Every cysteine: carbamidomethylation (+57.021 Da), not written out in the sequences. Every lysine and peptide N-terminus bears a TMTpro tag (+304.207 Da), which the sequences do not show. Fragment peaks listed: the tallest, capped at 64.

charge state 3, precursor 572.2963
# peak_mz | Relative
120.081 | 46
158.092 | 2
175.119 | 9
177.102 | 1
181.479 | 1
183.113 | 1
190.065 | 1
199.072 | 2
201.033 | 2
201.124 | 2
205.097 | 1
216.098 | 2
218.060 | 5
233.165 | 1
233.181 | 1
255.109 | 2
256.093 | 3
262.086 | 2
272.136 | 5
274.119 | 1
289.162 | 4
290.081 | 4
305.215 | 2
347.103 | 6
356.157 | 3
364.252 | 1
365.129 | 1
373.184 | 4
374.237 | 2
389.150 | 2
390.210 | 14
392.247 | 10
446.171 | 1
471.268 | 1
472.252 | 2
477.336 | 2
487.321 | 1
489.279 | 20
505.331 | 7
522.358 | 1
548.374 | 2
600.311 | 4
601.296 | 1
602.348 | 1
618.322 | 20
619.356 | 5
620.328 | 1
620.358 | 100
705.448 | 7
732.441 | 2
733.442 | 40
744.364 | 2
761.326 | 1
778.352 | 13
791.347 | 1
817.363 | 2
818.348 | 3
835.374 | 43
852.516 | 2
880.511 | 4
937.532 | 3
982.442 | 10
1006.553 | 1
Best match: SLDLFGCEVTNR, 99%
Share of listed intensity explained: 93% | Protein: Acidic leucine-rich nuclear phosphoprotein 32 family member B (Anp32b, Q9EST5) | Protein positions: 117-128 | Protein's organism: Mus musculus | Residues the ladder does not order: none
Annotated peaks:
ion	m/z
b3	620.358
immonium F	120.081
y7	835.374
b4	733.442
y4	489.279
y5	618.322
y3	390.210
y6	778.352
y8	982.442
b1	392.247
y1	175.119
b2	505.331
a4	705.448
GCE internal	347.103
GC internal	218.060
y2-NH3	272.136
y5-H2O	600.311
y3-NH3	373.184
CE internal	290.081
y2	289.162
b5	880.511
b6	937.532
y7-NH3	818.348
y1-NH3	158.092
VT internal	201.124
CE-CO internal	262.086
a5	852.516
cleaved tag	305.215
y4-NH3	472.252
CEV internal	389.150
a2	477.336
y7-H2O	817.363
TN internal	216.098
VT-H2O internal	183.113
GC-CO internal	190.065
FGC internal	365.129
FG internal	205.097
b2-H2O	487.321
a1	364.252
y6-NH3	761.326
GCEV internal	446.171
FG-CO internal	177.102
y5-NH3	601.296
y4-H2O	471.268
b3-H2O	602.348

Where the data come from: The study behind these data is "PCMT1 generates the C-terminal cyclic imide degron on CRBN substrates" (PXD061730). The study's record names Homo sapiens and Mus musculus. Recorded for this sample: run type: fraction series; material: hippocampus; tmt channels: wild type and Crbn knockout mice (4 each); fraction: 10. Peptides were generated by digestion with trypsin. The instrument was Orbitrap Eclipse, and the fragmentation method was HCD.